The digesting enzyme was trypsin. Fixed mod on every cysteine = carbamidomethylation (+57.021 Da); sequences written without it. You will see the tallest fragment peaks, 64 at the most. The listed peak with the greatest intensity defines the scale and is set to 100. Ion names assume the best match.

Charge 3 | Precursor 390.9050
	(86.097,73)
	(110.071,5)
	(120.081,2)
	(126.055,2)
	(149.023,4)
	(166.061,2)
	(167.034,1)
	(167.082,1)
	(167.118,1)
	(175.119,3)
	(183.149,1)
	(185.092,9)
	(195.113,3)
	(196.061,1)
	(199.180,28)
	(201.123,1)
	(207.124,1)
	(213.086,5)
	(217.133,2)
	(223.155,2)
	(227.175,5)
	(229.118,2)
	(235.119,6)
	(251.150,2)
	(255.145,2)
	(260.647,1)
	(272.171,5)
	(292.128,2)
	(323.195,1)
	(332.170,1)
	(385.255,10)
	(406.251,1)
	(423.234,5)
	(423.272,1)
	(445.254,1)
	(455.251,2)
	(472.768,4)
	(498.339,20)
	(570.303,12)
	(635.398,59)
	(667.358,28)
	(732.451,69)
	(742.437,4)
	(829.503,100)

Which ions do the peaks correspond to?
y1 +R = 175.12 | y2 +P = 272.17 | y3 +L = 385.26 | y4 +I = 498.34 | y5 +H = 635.40 | y6 +P = 732.45 | y7 +P = 829.50 | y8^2+ +D = 472.77 | b2 +LL = 227.18 | y2-NH3 = 255.15 | a2 = 199.18 | internal PP-CO = 167.12 | internal DP-CO = 185.09 | internal PP = 195.11 | internal LD-CO = 201.12 | internal PH-CO = 207.12 | internal DP = 213.09 | internal HI-CO = 223.16 | internal LD = 229.12 | internal PH = 235.12 | internal HI = 251.15 | internal PPH = 332.17 | internal PPHI = 445.25 | imm. L/I = 86.10 | imm. H = 110.07

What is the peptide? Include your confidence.
LLDPPHILPR (0.99)

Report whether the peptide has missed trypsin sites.
The peptide contains none.

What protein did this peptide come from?
K Homology domain-containing protein (SMACR_06322, A0A8S9A2Y0), residues 143 to 152.

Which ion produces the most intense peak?
It is y7 at m/z 829.503: the last 7 residues (PPHILPR), charge 1+.